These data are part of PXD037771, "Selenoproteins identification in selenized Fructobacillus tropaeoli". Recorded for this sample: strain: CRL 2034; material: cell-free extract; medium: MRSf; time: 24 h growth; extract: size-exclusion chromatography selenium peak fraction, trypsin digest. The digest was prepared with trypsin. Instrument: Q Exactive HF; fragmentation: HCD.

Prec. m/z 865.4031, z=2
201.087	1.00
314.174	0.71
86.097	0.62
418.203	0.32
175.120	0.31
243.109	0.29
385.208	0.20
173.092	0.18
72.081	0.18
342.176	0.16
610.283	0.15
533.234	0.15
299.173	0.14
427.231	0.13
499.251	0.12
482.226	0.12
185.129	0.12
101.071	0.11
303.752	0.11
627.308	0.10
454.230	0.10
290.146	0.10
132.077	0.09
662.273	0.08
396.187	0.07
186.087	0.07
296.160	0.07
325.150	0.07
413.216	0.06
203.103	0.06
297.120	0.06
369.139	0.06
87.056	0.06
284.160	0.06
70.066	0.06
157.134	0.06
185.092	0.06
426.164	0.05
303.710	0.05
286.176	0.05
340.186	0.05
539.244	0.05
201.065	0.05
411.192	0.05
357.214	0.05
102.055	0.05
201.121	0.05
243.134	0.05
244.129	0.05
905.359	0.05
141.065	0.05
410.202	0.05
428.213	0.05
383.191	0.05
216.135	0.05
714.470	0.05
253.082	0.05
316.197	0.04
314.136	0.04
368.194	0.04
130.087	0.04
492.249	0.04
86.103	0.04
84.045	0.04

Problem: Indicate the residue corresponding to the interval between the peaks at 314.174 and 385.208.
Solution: The step is 71.034; alanine (A) has residue mass 71.037 and matches it.

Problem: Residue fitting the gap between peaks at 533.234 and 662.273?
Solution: Peak-to-peak difference 129.039; matches glutamate (E), residue mass 129.043.

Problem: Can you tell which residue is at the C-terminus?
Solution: R (arginine).

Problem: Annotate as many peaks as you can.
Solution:
y1 +R: 175.120
y2 +D: 290.146
y3 +Q: 418.203
y4 +D: 533.234
y5 +E: 662.273
y7 +DQ: 905.359
b2 +AE: 201.087
b3 +L: 314.174
b4 +A: 385.208
b5 +N: 499.251
b6 +Q: 627.308
b3-H2O: 296.160
b5-NH3: 482.226
b6-NH3: 610.283
a2: 173.092
a3: 286.176
a4: 357.214
internal LA-CO: 157.134
internal LA: 185.129
internal AN: 186.087
internal NQ: 243.109
internal EL: 243.134
internal LAN: 299.173
internal NQV: 342.176
internal ANQV: 413.216
internal LANQ: 427.231
internal ELAN: 428.213
immonium V: 72.081
immonium E-H2O: 84.045
immonium L/I: 86.097
immonium N: 87.056
immonium Q: 101.071
immonium E: 102.055

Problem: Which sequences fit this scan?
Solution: AELANQVVDQEDQDR
Confidence in the match: 99%
Runners-up: -

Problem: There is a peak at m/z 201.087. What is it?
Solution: That's b2 at m/z 201.087, in other words the first 2 residues (AE), charge 1+.

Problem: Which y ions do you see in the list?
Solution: y1, y2, y3, y4, y5 and y7.

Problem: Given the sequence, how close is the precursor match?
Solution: Compared with the calculated m/z (865.4030), the error amounts to +0.1 ppm.